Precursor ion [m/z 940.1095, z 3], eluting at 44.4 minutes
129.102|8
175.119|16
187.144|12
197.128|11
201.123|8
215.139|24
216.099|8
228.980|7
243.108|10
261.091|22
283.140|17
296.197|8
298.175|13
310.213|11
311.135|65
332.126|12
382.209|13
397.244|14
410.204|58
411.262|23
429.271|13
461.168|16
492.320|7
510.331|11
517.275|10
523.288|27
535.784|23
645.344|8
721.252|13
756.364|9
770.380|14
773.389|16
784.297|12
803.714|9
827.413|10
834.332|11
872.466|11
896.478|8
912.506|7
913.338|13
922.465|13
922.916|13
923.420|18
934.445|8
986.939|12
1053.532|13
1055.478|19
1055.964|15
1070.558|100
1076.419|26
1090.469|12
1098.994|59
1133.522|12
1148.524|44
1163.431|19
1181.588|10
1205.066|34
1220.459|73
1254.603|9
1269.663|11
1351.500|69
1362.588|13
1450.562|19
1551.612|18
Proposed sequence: GN(-nh3)GVVLVSHQGRPGDNDFTDLEEHSR - very low
Observed mass: 2817.307 Da
Annotated peaks:
mz,ion
175.119,y1
283.140,a4
311.135,b4
382.209,a5
410.204,b5
523.288,b6
770.380,y6
922.916,y16^2
923.420,y16^2 M+1
934.445,precursor-NH3^3
986.939,y17^2
1055.478,y18^2
1090.469,y19-NH3^2
1098.994,y19^2
1133.522,y9
1148.524,y20^2
1205.066,y21^2
1254.603,y22^2
1362.588,y11

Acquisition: Experimental condition: organism: Metallosphaera javensis; material: whole cells; treatment: none (host monoculture). Protease for the digest: trypsin. The mass spectrometer used was Orbitrap Exploris 480, with HCD as the fragmentation method.